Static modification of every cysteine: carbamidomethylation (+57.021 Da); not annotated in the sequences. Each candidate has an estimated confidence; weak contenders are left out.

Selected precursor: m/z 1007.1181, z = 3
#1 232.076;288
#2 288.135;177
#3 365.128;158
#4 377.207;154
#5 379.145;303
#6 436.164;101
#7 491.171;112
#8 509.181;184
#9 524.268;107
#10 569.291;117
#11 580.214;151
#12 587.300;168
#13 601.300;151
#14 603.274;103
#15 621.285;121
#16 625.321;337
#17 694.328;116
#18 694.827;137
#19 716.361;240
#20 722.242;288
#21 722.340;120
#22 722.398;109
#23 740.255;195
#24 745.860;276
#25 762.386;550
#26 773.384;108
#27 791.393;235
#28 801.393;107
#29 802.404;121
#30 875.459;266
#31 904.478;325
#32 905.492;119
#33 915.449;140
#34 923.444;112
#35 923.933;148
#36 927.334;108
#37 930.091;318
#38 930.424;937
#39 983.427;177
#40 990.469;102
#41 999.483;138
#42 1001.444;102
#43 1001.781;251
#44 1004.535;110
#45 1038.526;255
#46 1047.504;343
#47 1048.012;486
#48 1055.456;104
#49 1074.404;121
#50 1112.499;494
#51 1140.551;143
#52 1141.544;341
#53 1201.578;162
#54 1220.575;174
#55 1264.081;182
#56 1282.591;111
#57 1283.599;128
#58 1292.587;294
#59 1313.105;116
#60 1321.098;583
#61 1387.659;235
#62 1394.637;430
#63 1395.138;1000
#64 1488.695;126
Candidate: ACFGGSCWTYDILTGEYYLHTFTEK
Conf.: 0.50
Lower-ranked matches: ACFGGSCWTYDIITGEYYLHTFTEK - 0.50
Labelled peaks (best match):
b2 232.076
int WT 288.135
int CFG 365.128
y3 377.207
b3 379.145
b4 436.164
int GSCW 491.171
y4 524.268
b6 580.214
y9(2+) 601.300
y5 625.321
y11(2+) 694.328
y11(2+) isotope 694.827
b7-H2O 722.242
b7 740.255
y6 762.386
y13(2+) 801.393
y7 875.459
y15(2+) 915.449
y23(3+) 930.091
y23(3+) isotope 930.424
parent-NH3(3+) 1001.444
parent-NH3(3+) isotope 1001.781
y8 1038.526
y17(2+) 1047.504
y17(2+) isotope 1048.012
y18(2+) 1140.551
y9 1201.578
y19(2+) 1220.575
y20(2+) 1264.081
y21-H2O(2+) 1283.599
y21(2+) 1292.587
y22(2+) 1321.098
y11 1387.659
y23(2+) 1394.637
y23(2+) isotope 1395.138
y12 1488.695

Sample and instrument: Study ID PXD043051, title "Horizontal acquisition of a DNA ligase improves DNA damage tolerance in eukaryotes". Sample: Adineta vaga. The sample: material: whole animal soluble protein extract. Protease used: trypsin. Spectra from timsTOF Pro.